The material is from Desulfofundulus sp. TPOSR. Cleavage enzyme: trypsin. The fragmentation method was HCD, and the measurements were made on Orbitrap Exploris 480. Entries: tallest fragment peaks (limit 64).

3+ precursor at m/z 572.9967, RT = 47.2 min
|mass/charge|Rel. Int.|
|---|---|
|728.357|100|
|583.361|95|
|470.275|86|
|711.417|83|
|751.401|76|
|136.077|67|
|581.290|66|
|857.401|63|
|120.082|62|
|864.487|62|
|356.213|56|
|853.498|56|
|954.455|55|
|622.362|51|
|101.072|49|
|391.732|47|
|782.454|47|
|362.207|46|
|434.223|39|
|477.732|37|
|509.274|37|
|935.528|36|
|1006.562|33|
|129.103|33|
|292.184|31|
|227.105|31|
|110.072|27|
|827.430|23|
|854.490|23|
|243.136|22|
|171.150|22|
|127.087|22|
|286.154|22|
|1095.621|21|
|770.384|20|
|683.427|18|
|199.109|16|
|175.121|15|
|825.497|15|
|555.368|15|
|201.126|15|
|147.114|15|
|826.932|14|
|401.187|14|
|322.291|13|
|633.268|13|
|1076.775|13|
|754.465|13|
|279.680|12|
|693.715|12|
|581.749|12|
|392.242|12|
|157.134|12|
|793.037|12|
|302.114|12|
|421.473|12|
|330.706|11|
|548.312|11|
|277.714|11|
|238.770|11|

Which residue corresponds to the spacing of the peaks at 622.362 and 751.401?
The spacing comes out at 129.039. That corresponds to glutamate (E), residue mass 129.043.

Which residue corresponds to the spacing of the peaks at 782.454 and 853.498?
The two peaks differ by 71.044; this matches alanine (A), residue mass 71.037.

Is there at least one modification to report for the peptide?
No reportable modification.

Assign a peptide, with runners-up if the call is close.
RAEILQAALELFSQK
ID confidence: confident

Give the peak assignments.
583.361: b5; 470.275: b4; 711.417: b6; 751.401: y6; 120.082: immonium F; 864.487: y7; 356.213: b6 2+; 853.498: b8; 622.362: y5; 101.072: immonium Q; 391.732: b7 2+; 782.454: b7; 362.207: y3; 509.274: y4; 935.528: y8; 1006.562: y9; 129.103: y1-H2O; 292.184: b5 2+; 243.136: internal EI; 1095.621: b10; 683.427: a6; 825.497: a8; 555.368: a5; 147.114: y1; 754.465: a7; 548.312: b10 2+
Probably mixed in: VWDLSYPEFFMQR, charge 3, m/z 573.28; its peaks: 175.121: y1; 286.154: b2; 401.187: b3; 434.223: y3; 581.290: y4; 728.357: y5; 857.401: y6; 954.455: y7